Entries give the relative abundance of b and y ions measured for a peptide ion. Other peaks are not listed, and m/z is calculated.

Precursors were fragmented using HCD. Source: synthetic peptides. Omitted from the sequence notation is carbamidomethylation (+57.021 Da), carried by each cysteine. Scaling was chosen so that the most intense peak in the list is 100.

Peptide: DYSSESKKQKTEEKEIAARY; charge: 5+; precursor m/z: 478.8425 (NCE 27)
mass=182.081;height=60 "y1"
mass=279.098;height=21 "b2"
mass=297.174;height=4 "y5^2+"
mass=338.182;height=9 "y2"
mass=409.219;height=38 "y3"
mass=480.257;height=100 "y4"
mass=489.260;height=6 "y12^3+"
mass=490.264;height=17 "y8^2+"
mass=554.785;height=7 "y9^2+"
mass=593.341;height=40 "y5"
mass=603.667;height=48 "y15^3+"
mass=605.309;height=22 "y10^2+"
mass=646.681;height=44 "y16^3+"
mass=675.692;height=35 "y17^3+"
mass=704.703;height=11 "y18^3+"
mass=722.383;height=17 "y6"

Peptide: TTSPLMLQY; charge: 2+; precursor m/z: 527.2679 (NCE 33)
mass=182.081;height=100 "y1"
mass=203.103;height=7 "b2"
mass=310.140;height=10 "y2"
mass=387.187;height=7 "b4"
mass=500.271;height=19 "b5"
mass=631.312;height=25 "b6"

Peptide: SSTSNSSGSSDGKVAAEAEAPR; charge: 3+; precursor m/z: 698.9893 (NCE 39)
mass=175.071;height=30 "b2"
mass=175.119;height=15 "y1"
mass=272.172;height=19 "y2"
mass=343.209;height=41 "y3"
mass=372.188;height=5 "y7^2+"
mass=472.251;height=11 "y4"
mass=543.289;height=40 "y5"
mass=549.799;height=6 "y11^2+"
mass=650.828;height=4 "y13^2+"
mass=672.331;height=31 "y6"
mass=694.344;height=5 "y14^2+"
mass=722.855;height=11 "y15^2+"
mass=743.368;height=57 "y7"
mass=766.371;height=11 "y16^2+"
mass=809.887;height=7 "y17^2+"
mass=814.405;height=100 "y8"
mass=866.908;height=8 "y18^2+"
mass=913.474;height=75 "y9"
mass=1041.569;height=7 "y10"
mass=1098.590;height=22 "y11"
mass=1213.617;height=11 "y12"
mass=1300.649;height=10 "y13"
mass=1444.703;height=9 "y15"

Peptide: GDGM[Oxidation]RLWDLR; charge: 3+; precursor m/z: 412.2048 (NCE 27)
mass=173.056;height=23 "b2"
mass=175.119;height=6 "y1"
mass=230.077;height=2 "b3"
mass=267.110;height=6 "b5^2+"
mass=288.203;height=88 "y2"
mass=295.158;height=2 "y4^2+"
mass=403.230;height=62 "y3"
mass=416.692;height=3 "b7^2+"
mass=429.751;height=14 "y6^2+"
mass=503.269;height=23 "y7^2+"
mass=531.779;height=100 "y8^2+"
mass=533.214;height=3 "b5"
mass=589.293;height=49 "y9^2+"
mass=589.309;height=49 "y4"
mass=646.298;height=5 "b6"
mass=702.393;height=3 "y5"

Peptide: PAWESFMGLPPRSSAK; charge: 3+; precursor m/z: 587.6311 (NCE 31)
mass=147.113;height=24 "y1"
mass=169.097;height=22 "b2"
mass=218.150;height=4 "y2"
mass=355.176;height=3 "b3"
mass=371.714;height=34 "y7^2+"
mass=456.767;height=3 "y9^2+"
mass=484.219;height=8 "b4"
mass=522.287;height=4 "y10^2+"
mass=571.251;height=7 "b5"
mass=639.337;height=11 "y12^2+"
mass=645.368;height=14 "y6"
mass=703.858;height=15 "y13^2+"
mass=718.320;height=9 "b6"
mass=742.421;height=100 "y7"
mass=796.898;height=17 "y14^2+"
mass=832.417;height=20 "y15^2+"
mass=855.505;height=3 "y8"
mass=906.381;height=9 "b8"
mass=912.526;height=29 "y9"
mass=1043.567;height=11 "y10"
mass=1277.667;height=3 "y12"

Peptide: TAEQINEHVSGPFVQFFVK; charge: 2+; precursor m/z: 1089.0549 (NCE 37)
mass=147.113;height=94 "y1"
mass=173.092;height=99 "b2"
mass=246.181;height=60 "y2"
mass=302.135;height=65 "b3"
mass=393.250;height=52 "y3"
mass=430.193;height=93 "b4"
mass=540.318;height=63 "y4"
mass=543.277;height=30 "b5"
mass=632.302;height=29 "b12^2+"
mass=657.320;height=17 "b6"
mass=668.377;height=47 "y5"
mass=696.377;height=14 "y12^2+"
mass=705.836;height=31 "b13^2+"
mass=767.445;height=24 "y6"
mass=786.363;height=22 "b7"
mass=923.422;height=100 "b8"
mass=1022.490;height=63 "b9"
mass=1068.588;height=37 "y9"
mass=1109.522;height=29 "b10"
mass=1155.620;height=72 "y10"
mass=1166.544;height=37 "b11"
mass=1254.688;height=35 "y11"
mass=1391.747;height=40 "y12"
mass=1410.665;height=31 "b13"
mass=1509.733;height=50 "b14"
mass=1520.790;height=18 "y13"

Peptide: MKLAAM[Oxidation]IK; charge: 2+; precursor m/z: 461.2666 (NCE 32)
mass=147.113;height=11 "y1"
mass=260.143;height=28 "b2"
mass=260.197;height=8 "y2"
mass=331.699;height=1 "y6^2+"
mass=373.227;height=19 "b3"
mass=395.746;height=27 "y7^2+"
mass=407.232;height=9 "y3"
mass=444.264;height=3 "b4"
mass=478.269;height=18 "y4"
mass=515.301;height=1 "b5"
mass=549.307;height=56 "y5"
mass=662.391;height=100 "y6"
mass=790.486;height=16 "y7"

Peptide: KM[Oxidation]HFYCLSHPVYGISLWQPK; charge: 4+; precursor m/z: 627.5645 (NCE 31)
mass=147.113;height=14 "y1"
mass=244.166;height=88 "y2"
mass=276.138;height=5 "b2"
mass=279.655;height=4 "y4^2+"
mass=336.197;height=12 "y5^2+"
mass=362.168;height=5 "b5^2+"
mass=372.224;height=13 "y3"
mass=379.713;height=5 "y6^2+"
mass=413.197;height=12 "b3"
mass=472.890;height=13 "b11^3+"
mass=498.725;height=3 "b7^2+"
mass=527.244;height=6 "b12^3+"
mass=546.251;height=17 "b13^3+"
mass=558.303;height=99 "y4"
mass=560.265;height=12 "b4"
mass=610.771;height=69 "b9^2+"
mass=612.957;height=7 "b15^3+"
mass=659.297;height=13 "b10^2+"
mass=671.388;height=41 "y5"
mass=708.831;height=35 "b11^2+"
mass=723.328;height=4 "b5"
mass=758.420;height=100 "y6"
mass=790.363;height=19 "b12^2+"
mass=812.946;height=4 "y14^2+"
mass=818.874;height=92 "b13^2+"
mass=875.416;height=24 "b14^2+"
mass=892.961;height=10 "y15^2+"
mass=918.932;height=13 "b15^2+"
mass=928.525;height=18 "y8"
mass=975.474;height=6 "b16^2+"
mass=1068.513;height=4 "b17^2+"
mass=1083.475;height=6 "b8"
mass=1091.588;height=22 "y9"
mass=1220.534;height=4 "b9"
mass=1287.710;height=3 "y11"

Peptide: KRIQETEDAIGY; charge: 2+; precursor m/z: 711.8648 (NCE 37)
mass=182.081;height=39 "y1"
mass=239.103;height=30 "y2"
mass=285.203;height=6 "b2"
mass=352.187;height=1 "y3"
mass=378.722;height=4 "b6^2+"
mass=398.287;height=2 "b3"
mass=443.243;height=6 "b7^2+"
mass=500.757;height=37 "b8^2+"
mass=526.346;height=10 "b4"
mass=536.275;height=6 "b9^2+"
mass=621.328;height=1 "b11^2+"
mass=655.389;height=14 "b5"
mass=756.436;height=4 "b6"
mass=885.479;height=10 "b7"
mass=1000.506;height=100 "b8"
mass=1071.543;height=40 "b9"
mass=1184.627;height=3 "b10"
mass=1241.648;height=4 "b11"

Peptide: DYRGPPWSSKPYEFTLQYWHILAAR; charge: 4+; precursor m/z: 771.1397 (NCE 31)
mass=175.119;height=35 "y1"
mass=246.156;height=7 "y2"
mass=295.140;height=15 "b5^2+"
mass=317.193;height=15 "y3"
mass=340.714;height=28 "y6^2+"
mass=430.277;height=46 "y4"
mass=433.753;height=9 "y7^2+"
mass=435.199;height=19 "b3"
mass=480.222;height=11 "b8^2+"
mass=492.220;height=12 "b4"
mass=543.361;height=53 "y5"
mass=636.312;height=17 "b11^2+"
mass=636.665;height=18 "y15^3+"
mass=679.363;height=13 "y16^3+"
mass=680.420;height=62 "y6"
mass=708.374;height=7 "y17^3+"
mass=739.353;height=18 "b18^3+"
mass=759.914;height=15 "y12^2+"
mass=782.365;height=13 "b13^2+"
mass=855.899;height=10 "b14^2+"
mass=866.500;height=41 "y7"
mass=872.405;height=42 "b7"
mass=905.967;height=21 "y14^2+"
mass=954.494;height=100 "y15^2+"
mass=959.437;height=35 "b8"
mass=962.965;height=18 "b16^2+"
mass=1026.994;height=24 "b17^2+"
mass=1029.563;height=47 "y8"
mass=1046.469;height=51 "b9"
mass=1108.526;height=15 "b18^2+"
mass=1157.621;height=30 "y9"
mass=1174.564;height=35 "b10"
mass=1201.566;height=10 "b19^2+"
mass=1270.705;height=11 "y10"

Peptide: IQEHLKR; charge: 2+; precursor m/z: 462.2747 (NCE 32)
mass=175.119;height=50 "y1"
mass=242.150;height=27 "b2"
mass=277.182;height=13 "y4^2+"
mass=303.214;height=15 "y2"
mass=405.733;height=34 "y6^2+"
mass=416.298;height=18 "y3"
mass=553.357;height=35 "y4"
mass=621.336;height=6 "b5"
mass=682.399;height=100 "y5"
mass=810.458;height=40 "y6"

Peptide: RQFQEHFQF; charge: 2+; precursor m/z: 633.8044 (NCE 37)
mass=166.086;height=14 "y1"
mass=285.167;height=5 "b2"
mass=294.145;height=6 "y2"
mass=413.701;height=70 "b6^2+"
mass=432.235;height=7 "b3"
mass=487.236;height=8 "b7^2+"
mass=551.265;height=5 "b8^2+"
mass=560.294;height=18 "b4"
mass=689.337;height=100 "b5"
mass=826.395;height=50 "b6"
mass=973.464;height=7 "b7"